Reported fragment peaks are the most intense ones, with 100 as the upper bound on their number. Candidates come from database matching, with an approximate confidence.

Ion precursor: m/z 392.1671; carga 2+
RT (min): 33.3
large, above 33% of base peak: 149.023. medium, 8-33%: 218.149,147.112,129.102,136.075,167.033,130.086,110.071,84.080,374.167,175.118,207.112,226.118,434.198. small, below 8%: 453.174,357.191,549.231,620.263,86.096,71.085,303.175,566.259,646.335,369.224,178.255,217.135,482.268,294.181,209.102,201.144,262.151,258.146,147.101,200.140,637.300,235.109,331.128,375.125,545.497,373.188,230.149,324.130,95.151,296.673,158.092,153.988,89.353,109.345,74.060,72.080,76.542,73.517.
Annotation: y1 (175.12), y4 (434.20), y5 (549.23), y6 (620.26), b2 (235.11), y1-NH3 (158.09), a2 (207.11), Y immonium (136.08)
Best candidate: YADGSDR
Est. probability: 90%
Modified residues: none | Elemental formula: C31H46N10O14 | Calculated monoisotopic mass: 782.3195 Da | Error: +0.2 ppm | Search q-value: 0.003

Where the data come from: Sample details: organism: Saccharomyces cerevisiae. The peptides come from proteins digested with trypsin. Precursors were fragmented using HCD.